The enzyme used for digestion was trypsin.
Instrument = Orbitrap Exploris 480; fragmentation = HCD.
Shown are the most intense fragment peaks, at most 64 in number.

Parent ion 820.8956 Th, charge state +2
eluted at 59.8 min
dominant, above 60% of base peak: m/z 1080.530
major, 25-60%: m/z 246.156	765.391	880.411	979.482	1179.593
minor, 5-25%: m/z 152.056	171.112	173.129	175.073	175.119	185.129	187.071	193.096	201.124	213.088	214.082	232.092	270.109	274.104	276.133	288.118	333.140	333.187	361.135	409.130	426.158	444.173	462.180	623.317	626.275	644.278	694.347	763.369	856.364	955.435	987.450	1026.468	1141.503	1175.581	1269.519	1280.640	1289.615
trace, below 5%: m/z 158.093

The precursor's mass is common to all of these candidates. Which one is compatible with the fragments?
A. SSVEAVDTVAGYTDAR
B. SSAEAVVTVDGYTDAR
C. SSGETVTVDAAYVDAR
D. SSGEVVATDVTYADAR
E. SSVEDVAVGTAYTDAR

Result: C, SSGETVTVDAAYVDAR.

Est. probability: 0.99
Peaks accounted for: 158.093 -> y1-NH3, 173.129 -> internal-TV-CO, 175.073 -> b2, 175.119 -> y1, 187.071 -> internal-GE, 201.124 -> internal-TV, 214.082 -> b3-H2O, 232.092 -> b3, 246.156 -> y2, 270.109 -> internal-GET-H2O, 274.104 -> internal-SGE, 288.118 -> internal-GET, 333.140 -> a4, 361.135 -> b4, 444.173 -> b5-H2O, 462.180 -> b5, 623.317 -> y5, 644.278 -> b7-H2O, 694.347 -> y6, 765.391 -> y7, 880.411 -> y8, 979.482 -> y9, 1080.530 -> y10, 1179.593 -> y11, 1280.640 -> y12